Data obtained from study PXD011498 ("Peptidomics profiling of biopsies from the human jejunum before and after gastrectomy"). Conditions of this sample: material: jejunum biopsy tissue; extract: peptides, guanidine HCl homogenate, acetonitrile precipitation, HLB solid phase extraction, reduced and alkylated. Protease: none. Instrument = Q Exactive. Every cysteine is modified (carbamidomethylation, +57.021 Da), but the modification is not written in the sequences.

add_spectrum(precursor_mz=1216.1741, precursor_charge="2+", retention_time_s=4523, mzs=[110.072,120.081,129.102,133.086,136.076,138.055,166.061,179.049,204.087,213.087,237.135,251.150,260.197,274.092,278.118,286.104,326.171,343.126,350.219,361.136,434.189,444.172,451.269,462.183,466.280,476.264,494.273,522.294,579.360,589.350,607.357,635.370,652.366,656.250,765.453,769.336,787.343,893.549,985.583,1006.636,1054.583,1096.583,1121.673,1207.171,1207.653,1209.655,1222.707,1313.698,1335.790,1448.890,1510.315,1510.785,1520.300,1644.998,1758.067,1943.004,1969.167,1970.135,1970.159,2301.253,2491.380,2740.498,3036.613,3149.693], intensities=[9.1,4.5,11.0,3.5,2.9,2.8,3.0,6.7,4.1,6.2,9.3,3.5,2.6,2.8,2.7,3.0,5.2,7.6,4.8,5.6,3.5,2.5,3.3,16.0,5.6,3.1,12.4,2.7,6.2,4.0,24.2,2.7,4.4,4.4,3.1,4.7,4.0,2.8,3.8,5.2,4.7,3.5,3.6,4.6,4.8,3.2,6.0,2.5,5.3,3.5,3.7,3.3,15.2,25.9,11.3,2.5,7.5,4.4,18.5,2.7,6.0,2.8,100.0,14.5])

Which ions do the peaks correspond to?
260.197 = y2 | 652.366 = y5 | 765.453 = y6 | 893.549 = y7 | 1006.636 = y8 | 1222.707 = y10 | 1335.790 = y11 | 1644.998 = y14 | 1758.067 = y15 | 1970.159 = y17 | 985.583 = y17²⁺ | 361.136 = b4 | 462.183 = b5 | 787.343 = b8 | 286.104 = b3-H2O | 343.126 = b4-H2O | 444.172 = b5-H2O | 656.250 = b7-H2O | 769.336 = b8-H2O | 434.189 = a5 | 1207.171 = prec-H2O²⁺ | 1207.653 = prec-NH3²⁺ | 326.171 = internal PDL | 522.294 = internal PDLPV | 136.076 = immonium Y

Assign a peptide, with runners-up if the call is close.
(ac)-SSSGTPDLPVLLTDLKIQYTKI (prob. 99%)

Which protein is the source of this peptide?
Aldehyde dehydrogenase 1A1 (ALDH1A1, P00352), residues 2 to 23.

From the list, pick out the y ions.
y2, y5, y6, y7, y8, y10, y11, y14, y15 and y17.

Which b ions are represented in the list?
b4, b5 and b8.

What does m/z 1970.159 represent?
Ion: y17. m/z: 1970.159. Corresponds to the last 17 residues (PDLPVLLTDLKIQYTKI), charge 1+.